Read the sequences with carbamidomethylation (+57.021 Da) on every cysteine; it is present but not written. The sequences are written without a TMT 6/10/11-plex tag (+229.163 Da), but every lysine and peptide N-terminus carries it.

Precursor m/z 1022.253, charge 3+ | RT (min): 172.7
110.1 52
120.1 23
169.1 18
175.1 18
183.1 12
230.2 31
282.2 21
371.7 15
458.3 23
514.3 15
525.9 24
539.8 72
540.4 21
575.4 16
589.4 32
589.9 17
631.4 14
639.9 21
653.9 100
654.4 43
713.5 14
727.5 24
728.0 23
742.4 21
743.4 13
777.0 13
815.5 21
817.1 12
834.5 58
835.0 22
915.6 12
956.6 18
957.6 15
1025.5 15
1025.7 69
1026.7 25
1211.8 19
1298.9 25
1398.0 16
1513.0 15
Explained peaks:
m/z 175.1: y1 +R
m/z 631.4: y6
m/z 815.5: y8 +AI
m/z 1025.7: y10 +PL
m/z 1211.8: y12 +SV
m/z 1298.9: y13 +S
m/z 1398.0: y14 +V
m/z 1513.0: y15 +D
m/z 915.6: b5
m/z 458.3: b5 2+
m/z 539.8: b6 2+ +Y
m/z 589.4: b7 2+ +V
m/z 653.9: b8 2+ +E
m/z 777.0: b10 2+ +FV
m/z 834.5: b11 2+ +D
m/z 713.5: b3-H2O
m/z 727.5: y7-NH3 or b9 2+
m/z 120.1: F immonium
m/z 1026.7: y10 iso1
Sequences that fit:
1. SKGIAYVEFVDVSSVPLAIGLTGQR (prob. 0.99)
PTMs: only the fixed ones
Monoisotopic mass: 3063.7374 Da
Share of listed intensity explained: 57%
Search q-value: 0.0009
From protein: RNA-binding protein 39 (Rbm39, Q8VH51)
Position in protein: 193-217

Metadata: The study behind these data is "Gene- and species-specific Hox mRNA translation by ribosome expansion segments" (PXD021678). The sample was sourced from Mus musculus. Experimental condition: strain: FVB; material: embryo lysate; time: embryonic day 11.5; extract: 4xS1m aptamer RNA pulldown, RNase A eluate. Enzyme used for proteolysis: trypsin. Data were collected with HCD fragmentation on LTQ Orbitrap Elite. Expect fragment mass errors of up to 0.5 m/z.